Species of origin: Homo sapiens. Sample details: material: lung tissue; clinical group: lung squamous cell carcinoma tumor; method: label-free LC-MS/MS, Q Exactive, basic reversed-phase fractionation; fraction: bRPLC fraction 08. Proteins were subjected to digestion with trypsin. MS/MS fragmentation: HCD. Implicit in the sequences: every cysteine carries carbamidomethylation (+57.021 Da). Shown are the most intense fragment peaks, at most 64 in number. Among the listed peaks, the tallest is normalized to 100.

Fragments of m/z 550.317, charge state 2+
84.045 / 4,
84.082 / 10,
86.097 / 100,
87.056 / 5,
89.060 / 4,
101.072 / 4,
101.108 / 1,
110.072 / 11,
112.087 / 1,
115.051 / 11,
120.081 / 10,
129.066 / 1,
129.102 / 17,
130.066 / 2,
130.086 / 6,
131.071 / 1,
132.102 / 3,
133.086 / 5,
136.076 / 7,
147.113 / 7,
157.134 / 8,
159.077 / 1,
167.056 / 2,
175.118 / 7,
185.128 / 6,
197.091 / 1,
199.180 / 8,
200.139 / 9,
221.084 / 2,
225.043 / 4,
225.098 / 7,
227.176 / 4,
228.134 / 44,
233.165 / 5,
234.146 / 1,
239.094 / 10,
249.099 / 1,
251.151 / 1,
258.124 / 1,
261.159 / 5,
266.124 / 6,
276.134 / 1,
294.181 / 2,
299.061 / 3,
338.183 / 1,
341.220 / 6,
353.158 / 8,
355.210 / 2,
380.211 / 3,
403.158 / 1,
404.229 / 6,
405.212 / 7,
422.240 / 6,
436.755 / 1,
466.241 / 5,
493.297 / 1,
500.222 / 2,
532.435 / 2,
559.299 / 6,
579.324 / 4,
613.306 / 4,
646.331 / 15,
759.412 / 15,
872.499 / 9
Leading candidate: [Carbamyl]-ALLLSHQFK
Chance of being right: 0.99
Runners-up: none found
Calculated monoisotopic mass: 1098.6186 Da | Backbone bonds with an ion: 8 of 8 | Order not fixed by the main ion series: none
Peak assignments: 84.05 imm. Q-NH3; 84.08 imm. K-NH3; 86.10 imm. L/I; 87.06 a1; 101.07 imm. Q; 101.11 imm. K; 110.07 imm. H; 115.05 b1; 120.08 imm. F; 129.10 y1-H2O; 130.09 y1-NH3; 147.11 y1; 199.18 int LL-CO; 200.14 a2; 225.10 int SH; 227.18 int LL; 228.13 b2; 266.12 int HQ; 276.13 int QF; 294.18 y2; 338.18 int LSH; 341.22 b3; 353.16 int SHQ; 380.21 y6++; 404.23 y3-H2O; 405.21 y3-NH3; 422.24 y3; 436.76 y7++; 466.24 int LSHQ; 493.30 y8++; 500.22 int SHQF; 559.30 y4; 646.33 y5; 759.41 y6; 872.50 y7